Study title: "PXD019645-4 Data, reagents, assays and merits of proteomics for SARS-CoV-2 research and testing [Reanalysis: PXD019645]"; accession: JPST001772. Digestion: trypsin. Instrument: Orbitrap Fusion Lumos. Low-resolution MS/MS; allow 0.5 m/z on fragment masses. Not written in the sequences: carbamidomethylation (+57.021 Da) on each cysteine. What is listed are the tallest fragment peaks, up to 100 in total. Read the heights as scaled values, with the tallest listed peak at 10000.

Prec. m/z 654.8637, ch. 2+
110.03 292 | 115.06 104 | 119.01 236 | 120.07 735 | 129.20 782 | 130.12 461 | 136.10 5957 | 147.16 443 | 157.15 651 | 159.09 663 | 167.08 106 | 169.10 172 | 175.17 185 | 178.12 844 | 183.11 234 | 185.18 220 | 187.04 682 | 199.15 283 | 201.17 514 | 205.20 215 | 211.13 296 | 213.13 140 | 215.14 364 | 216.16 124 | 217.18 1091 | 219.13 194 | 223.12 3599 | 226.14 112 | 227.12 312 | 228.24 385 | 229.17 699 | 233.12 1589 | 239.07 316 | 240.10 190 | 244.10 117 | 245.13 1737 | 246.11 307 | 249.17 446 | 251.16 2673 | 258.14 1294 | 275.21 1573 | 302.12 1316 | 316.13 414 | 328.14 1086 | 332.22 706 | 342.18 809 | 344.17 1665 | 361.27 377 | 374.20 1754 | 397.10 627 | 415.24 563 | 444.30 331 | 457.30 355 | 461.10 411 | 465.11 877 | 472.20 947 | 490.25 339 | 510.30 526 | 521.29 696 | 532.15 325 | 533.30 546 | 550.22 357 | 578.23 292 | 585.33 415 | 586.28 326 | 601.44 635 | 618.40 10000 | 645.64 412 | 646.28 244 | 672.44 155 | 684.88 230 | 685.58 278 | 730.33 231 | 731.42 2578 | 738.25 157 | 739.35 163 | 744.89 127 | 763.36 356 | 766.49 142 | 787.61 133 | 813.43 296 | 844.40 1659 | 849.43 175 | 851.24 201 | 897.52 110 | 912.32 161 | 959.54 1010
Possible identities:
1) YSVDLLPFVQK (99%)
Molecular formula: C63H97N13O17 | Monoisotopic mass: 1307.7125 Da | Error: +0.2 ppm | Intensity explained: 48% | Bonds covered: 9 of 10 | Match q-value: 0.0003 | Observed mass: 1307.713 Da
Peak labels:
  147.16 y1
  275.21 y2
  374.20 y3
  521.29 y4
  618.40 y5
  731.42 y6
  844.40 y7
  959.54 y8
  251.16 b2
  465.11 b4
  578.23 b5
  258.14 y2-NH3
  233.12 b2-H2O
  332.22 b3-H2O
  223.12 a2
  550.22 a5
  120.07 imm. F